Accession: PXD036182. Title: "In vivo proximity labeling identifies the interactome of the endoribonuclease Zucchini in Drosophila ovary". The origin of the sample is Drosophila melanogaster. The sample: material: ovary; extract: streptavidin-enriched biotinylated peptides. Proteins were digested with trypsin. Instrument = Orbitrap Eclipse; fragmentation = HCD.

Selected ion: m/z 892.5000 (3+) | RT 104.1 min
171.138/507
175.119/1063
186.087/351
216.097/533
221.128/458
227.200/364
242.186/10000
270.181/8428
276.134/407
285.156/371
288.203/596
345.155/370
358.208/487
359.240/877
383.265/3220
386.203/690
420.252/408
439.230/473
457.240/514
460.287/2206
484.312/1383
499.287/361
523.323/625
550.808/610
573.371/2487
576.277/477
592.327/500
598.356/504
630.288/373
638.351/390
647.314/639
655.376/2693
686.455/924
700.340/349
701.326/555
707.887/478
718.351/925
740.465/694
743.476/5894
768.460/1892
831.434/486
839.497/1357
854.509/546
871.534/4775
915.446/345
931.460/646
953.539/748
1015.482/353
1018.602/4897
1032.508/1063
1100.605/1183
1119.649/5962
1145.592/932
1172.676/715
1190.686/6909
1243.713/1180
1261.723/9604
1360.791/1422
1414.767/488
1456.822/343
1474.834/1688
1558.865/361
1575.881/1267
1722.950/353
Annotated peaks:
* 175.119 = y1
* 186.087 = internal AN
* 216.097 = internal TN
* 242.186 = a2
* 270.181 = b2
* 276.134 = internal FQ
* 285.156 = internal NVA
* 288.203 = y2
* 359.240 = y3
* 383.265 = b3
* 386.203 = internal TNVA
* 460.287 = y4
* 484.312 = b4
* 523.323 = b5-H2O
* 573.371 = y5
* 598.356 = b6
* 655.376 = b7
* 686.455 = y6
* 740.465 = a8
* 743.476 = y7
* 768.460 = b8
* 839.497 = b9
* 854.509 = y8-NH3
* 871.534 = y8
* 953.539 = b10
* 1018.602 = y9
* 1100.605 = b11
* 1119.649 = y10
* 1172.676 = y11-H2O
* 1190.686 = y11
* 1243.713 = y12-H2O
* 1261.723 = y12
* 1360.791 = y13
* 1414.767 = b14
* 1456.822 = y14-H2O
* 1474.834 = y14
* 1558.865 = y15-NH3
* 1575.881 = y15
* 1722.950 = y16
Rank 1: (+57.02)-VLITGGGIANFTNVAATFQGIITALR, probability 65% or something unlisted, probability 35%
Measured neutral mass: 2674.478 Da